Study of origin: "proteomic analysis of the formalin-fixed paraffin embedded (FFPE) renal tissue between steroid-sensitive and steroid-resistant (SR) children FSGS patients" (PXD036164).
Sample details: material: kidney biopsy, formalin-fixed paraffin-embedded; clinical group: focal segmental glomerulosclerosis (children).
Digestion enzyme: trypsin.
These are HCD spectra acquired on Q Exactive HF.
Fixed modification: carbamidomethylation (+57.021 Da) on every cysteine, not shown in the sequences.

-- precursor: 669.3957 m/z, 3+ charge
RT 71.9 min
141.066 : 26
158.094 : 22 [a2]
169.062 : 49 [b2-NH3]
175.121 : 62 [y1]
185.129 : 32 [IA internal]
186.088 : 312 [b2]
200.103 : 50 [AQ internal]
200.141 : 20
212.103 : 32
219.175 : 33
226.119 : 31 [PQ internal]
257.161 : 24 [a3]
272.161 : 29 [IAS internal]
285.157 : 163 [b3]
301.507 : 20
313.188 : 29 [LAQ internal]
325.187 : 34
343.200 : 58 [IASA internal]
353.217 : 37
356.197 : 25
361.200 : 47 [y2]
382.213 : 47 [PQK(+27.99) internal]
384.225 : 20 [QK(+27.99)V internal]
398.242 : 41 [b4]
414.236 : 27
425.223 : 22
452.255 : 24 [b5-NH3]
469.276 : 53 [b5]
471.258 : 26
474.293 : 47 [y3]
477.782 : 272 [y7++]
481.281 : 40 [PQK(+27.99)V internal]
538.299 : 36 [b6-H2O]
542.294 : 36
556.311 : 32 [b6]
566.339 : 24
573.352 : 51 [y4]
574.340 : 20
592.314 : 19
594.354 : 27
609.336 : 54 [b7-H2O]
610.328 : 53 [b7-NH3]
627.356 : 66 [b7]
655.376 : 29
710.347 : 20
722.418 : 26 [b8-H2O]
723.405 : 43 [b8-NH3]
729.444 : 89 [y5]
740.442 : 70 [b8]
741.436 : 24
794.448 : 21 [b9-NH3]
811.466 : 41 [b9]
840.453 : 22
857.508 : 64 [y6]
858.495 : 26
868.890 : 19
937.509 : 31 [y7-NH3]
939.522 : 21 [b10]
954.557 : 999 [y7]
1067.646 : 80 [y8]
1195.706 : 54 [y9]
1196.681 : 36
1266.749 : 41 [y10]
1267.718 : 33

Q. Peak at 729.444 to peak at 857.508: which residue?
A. The residue matching the gap of 128.064 is glutamine (Q), residue mass 128.059.

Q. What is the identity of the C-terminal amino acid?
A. The residue is arginine (R).

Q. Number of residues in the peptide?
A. A total of 18 residues.

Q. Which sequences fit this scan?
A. ANVIASALAQIPQK(+27.99)VLWR
Match confidence: 90%
Other candidates: nothing close

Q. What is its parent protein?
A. UDP-glucuronosyltransferase 2B7 (UGT2B7, P16662), residues 321 to 338.

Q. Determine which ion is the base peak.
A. m/z 954.557 represents y7, namely the last 7 residues (PQKVLWR), charge 1+.